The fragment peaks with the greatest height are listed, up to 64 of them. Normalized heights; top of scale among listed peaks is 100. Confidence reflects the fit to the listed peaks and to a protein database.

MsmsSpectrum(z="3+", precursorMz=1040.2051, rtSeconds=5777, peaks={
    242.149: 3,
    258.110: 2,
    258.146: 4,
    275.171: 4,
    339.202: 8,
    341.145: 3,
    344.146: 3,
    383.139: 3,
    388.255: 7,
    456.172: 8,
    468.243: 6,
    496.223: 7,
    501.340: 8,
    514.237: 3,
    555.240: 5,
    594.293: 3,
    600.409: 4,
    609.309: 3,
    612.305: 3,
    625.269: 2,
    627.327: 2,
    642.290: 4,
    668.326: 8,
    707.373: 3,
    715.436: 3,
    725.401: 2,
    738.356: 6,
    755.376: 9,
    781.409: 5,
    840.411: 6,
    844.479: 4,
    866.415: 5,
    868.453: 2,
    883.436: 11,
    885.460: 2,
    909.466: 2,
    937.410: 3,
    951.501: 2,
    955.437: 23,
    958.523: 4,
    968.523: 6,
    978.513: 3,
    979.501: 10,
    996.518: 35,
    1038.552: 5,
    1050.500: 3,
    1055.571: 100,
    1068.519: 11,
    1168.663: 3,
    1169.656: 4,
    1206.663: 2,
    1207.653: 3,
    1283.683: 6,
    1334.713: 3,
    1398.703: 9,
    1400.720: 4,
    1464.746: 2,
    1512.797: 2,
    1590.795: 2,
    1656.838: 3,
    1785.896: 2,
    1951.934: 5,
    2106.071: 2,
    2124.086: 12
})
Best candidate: C(pyrocam)KLEQIQIPLQEGSLDDIPNEDVLLQK
How sure: moderate, 70%
Alternatives: something unlisted (very weak, 30%)
Observed mass: 3117.593 Da
Annotated peaks: 275.17 -> y2 +QK | 388.26 -> y3 +L | 501.34 -> y4 +L | 600.41 -> y5 +V | 715.44 -> y6 +D | 844.48 -> y7 +E | 958.52 -> y8 +N | 1055.57 -> y9 +P | 1168.66 -> y10 +I | 1283.68 -> y11 +D | 1398.70 -> y12 +D | 514.24 -> b4 | 642.29 -> b5 +Q | 755.38 -> b6 +I | 883.44 -> b7 +Q | 996.52 -> b8 +I | 1206.66 -> b10 +PL | 1334.71 -> b11 +Q | 258.15 -> y2-NH3 | 1038.55 -> y9-NH3 | 2106.07 -> y19-NH3 | 496.22 -> b4-H2O | 625.27 -> b5-NH3 | 738.36 -> b6-NH3 | 866.42 -> b7-NH3 | 978.51 -> b8-H2O | 979.50 -> b8-NH3 | 1590.80 -> b14-NH3 | 909.47 -> b16-H2O++ | 968.52 -> a8 | 242.15 -> internal QI | 258.11 -> internal EQ | 339.20 -> internal QIP | 341.15 -> internal PNE | 344.15 -> internal LDD | 456.17 -> internal PNED | 468.24 -> internal PLQE | 555.24 -> internal PNEDV | 668.33 -> internal PNEDVL | 1169.66 -> y10 M+1

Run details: The sample derives from Sordaria macrospora. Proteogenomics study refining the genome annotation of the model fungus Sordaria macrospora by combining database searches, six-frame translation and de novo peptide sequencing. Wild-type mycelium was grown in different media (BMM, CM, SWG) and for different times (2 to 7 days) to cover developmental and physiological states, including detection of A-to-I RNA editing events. Recorded for this sample: strain: R19027 (wild type); genotype: wild type; genome: PRJNA391581; material: mycelium; time: 7 days; medium: BMM liquid medium; method: trypsin digestion, pH 8. The protease used was trypsin.